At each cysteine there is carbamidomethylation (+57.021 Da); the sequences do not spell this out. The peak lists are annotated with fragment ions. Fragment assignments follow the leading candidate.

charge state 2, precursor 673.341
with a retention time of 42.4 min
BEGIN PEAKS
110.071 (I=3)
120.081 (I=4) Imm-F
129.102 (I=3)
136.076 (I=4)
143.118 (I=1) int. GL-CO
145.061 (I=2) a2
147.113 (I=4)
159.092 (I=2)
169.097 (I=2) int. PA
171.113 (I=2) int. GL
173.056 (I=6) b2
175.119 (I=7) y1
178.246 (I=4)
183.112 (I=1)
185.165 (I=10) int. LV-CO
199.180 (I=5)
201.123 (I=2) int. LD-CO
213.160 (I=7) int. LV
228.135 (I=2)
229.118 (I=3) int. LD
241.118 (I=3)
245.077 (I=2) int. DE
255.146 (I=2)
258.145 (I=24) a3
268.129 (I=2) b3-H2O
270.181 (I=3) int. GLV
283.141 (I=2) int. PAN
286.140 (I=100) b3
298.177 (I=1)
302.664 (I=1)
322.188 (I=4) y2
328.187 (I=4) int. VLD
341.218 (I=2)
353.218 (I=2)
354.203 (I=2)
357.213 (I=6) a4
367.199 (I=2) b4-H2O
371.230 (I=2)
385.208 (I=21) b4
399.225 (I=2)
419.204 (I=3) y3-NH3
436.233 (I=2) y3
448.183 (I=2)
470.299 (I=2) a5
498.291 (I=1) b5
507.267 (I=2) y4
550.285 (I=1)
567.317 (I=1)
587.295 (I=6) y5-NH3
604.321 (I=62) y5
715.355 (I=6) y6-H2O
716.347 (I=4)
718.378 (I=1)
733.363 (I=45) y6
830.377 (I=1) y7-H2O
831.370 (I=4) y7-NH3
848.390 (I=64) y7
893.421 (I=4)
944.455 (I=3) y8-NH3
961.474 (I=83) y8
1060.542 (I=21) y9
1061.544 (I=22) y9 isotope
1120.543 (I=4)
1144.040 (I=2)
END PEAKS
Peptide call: DGLVLDEPANFR
Assignment confidence: 0.99
Modified residues: none; Formula: C59H92N16O20; Bond coverage: 10 of 11; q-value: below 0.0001; Observed mass: 1344.667 Da; Residues the ladder does not order: D1-G2

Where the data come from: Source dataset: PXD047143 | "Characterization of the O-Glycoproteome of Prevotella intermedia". Species: Prevotella intermedia ATCC 25611 = DSM 20706. Conditions of this sample: strain: ATCC 25611. For digestion, trypsin was used. The instrument was Orbitrap Fusion Lumos.